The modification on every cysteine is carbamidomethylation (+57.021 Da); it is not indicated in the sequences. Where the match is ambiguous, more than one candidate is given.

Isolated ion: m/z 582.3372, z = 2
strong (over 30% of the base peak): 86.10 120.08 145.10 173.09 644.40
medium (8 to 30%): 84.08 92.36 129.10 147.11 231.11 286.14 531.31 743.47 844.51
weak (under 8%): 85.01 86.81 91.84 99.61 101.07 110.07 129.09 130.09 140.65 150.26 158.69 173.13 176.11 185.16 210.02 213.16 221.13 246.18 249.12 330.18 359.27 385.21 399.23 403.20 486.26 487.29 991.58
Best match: TAFTVLGDIVK (confidence 99%)
Modified residues: none
Elemental formula: C54H90N12O16
Monoisotopic mass: 1162.6598 Da
Precursor mass error: +0.1 ppm
Matched intensity: 84%
Bond coverage: 8 of 10
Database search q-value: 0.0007
Observed mass: 1162.660 Da
Stretches of unproven order: T1-A2, G7-D8
Peak labels: imm. K-NH3 at 84.08; imm. L/I at 86.10; imm. F at 120.08; y1-H2O at 129.10; y1-NH3 at 130.09; a2 at 145.10; y1 at 147.11; b2 at 173.09; VL-CO internal at 185.16; VL internal at 213.16; FT-CO internal at 221.13; FT-H2O internal at 231.11; y2 at 246.18; FT internal at 249.12; LGD internal at 286.14; y3 at 359.27; VLGD internal at 385.21; LGDI internal at 399.23; b4-H2O at 403.20; y9-H2O++ at 487.29; y5 at 531.31; y6 at 644.40; y7 at 743.47; y8 at 844.51; y9 at 991.58

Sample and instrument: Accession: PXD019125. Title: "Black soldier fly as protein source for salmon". Species sampled: Salmo salar. Sample conditions: material: skin mucus; time: 7 weeks of feeding. Proteolytic enzyme: trypsin. Instrument used: Q Exactive. Fragmentation used: HCD.